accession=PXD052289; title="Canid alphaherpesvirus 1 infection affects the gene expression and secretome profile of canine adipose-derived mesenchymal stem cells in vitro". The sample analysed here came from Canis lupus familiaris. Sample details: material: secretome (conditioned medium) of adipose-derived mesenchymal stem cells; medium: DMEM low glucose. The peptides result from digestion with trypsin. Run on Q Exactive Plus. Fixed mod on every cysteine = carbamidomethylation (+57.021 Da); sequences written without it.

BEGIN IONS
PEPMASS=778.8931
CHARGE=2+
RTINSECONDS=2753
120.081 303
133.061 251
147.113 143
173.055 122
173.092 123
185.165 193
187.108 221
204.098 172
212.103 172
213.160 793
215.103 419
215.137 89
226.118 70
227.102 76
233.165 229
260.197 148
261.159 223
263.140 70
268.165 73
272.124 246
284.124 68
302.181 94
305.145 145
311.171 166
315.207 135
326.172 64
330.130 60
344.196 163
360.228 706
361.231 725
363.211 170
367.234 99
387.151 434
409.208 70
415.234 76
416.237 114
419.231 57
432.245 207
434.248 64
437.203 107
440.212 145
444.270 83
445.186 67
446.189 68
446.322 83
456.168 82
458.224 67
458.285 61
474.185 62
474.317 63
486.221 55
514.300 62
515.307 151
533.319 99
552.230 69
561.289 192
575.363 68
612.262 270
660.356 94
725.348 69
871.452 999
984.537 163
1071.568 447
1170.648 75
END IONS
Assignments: {"y1 +K": 147.11, "y2 +L": 260.20, "y4 +GD": 432.25, "y5 +E": 561.29, "y6 +V": 660.36, "y8 +PN": 871.45, "y9 +L": 984.54, "y10 +S": 1071.57, "b2 +GD": 173.06, "b3 +V": 272.12, "b4 +D": 387.15, "b5 +V": 486.22, "a5": 458.22, "internal PNV": 311.17, "internal DVD": 330.13, "internal PNVE": 440.21, "internal PNVEGD": 612.26}
Proposed peptide: GDVDVSLPNVEGDLK
Confidence in the match: confident
Mods: none; Molecular formula: C66H109N17O26; Mass error: -0.8 ppm; Backbone bonds with an ion: 11 of 14; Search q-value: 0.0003; Neutral mass: 1555.772 Da; Order taken from the database: G1-D2, P8-N9, G12-D13